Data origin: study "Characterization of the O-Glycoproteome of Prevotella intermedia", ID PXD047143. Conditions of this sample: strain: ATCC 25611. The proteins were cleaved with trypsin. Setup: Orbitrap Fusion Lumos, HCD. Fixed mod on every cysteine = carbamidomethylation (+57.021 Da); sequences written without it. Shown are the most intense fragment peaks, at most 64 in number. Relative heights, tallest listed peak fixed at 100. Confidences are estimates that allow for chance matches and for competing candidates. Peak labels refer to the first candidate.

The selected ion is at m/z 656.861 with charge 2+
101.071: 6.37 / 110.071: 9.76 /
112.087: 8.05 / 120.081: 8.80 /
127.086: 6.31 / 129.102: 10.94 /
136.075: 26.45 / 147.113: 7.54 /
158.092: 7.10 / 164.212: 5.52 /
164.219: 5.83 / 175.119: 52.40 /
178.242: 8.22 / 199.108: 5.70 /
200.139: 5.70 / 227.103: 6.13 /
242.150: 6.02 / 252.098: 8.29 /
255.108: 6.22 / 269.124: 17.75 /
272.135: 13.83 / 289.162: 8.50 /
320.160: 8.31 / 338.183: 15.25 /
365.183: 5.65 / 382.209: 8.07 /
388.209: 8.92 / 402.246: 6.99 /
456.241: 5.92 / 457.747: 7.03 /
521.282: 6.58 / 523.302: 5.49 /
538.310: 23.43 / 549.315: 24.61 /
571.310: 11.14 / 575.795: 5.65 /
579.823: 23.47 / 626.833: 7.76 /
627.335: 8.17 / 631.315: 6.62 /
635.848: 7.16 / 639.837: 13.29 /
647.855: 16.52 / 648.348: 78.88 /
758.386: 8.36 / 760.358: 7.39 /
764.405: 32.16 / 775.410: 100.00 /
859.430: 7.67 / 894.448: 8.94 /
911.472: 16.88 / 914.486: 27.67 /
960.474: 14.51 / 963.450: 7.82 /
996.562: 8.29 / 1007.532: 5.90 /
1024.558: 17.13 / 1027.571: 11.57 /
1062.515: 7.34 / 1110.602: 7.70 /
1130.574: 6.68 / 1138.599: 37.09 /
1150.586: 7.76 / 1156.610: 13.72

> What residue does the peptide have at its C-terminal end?
Arginine, R.

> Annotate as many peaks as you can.
101.071,imm Q
112.087,imm R-NH3
120.081,imm F
127.086,a1+
158.092,y1-NH3+
175.119,y1+
199.108,int. PE-CO
227.103,int. PE
252.098,b2-NH3+
269.124,b2+
272.135,y2-NH3+
289.162,y2+
365.183,b3-NH3+
382.209,b3+
388.209,y6++
402.246,y3+
456.241,b7++
457.747,y7-NH3++
521.282,b4-NH3+
538.310,b4+
549.315,y4+
571.310,y9-NH3++
579.823,y9++
647.855,precursor-H2O++
648.348,precursor-NH3++
758.386,y6-NH3+
764.405,b6+
775.410,y6+
894.448,b7-NH3+
911.472,b7+
914.486,y7-NH3+
996.562,a8+
1007.532,b8-NH3+
1024.558,b8+
1027.571,y8-NH3+
1110.602,a9+
1138.599,b9+

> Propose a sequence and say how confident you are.
[+26.0157]-QNIRPEFLNR 85%

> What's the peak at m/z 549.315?
What appears at m/z 549.315 is y4+, namely the last 4 residues (FLNR), charge 1+.

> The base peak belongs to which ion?
m/z 775.410, ion y6+, the last 6 residues (PEFLNR), charge 1+.

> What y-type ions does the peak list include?
y1, y2, y3, y4, y6 and y9.

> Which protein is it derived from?
Chaperone protein ClpB (clpB, A0A2G9IGD8), residues 752 to 761.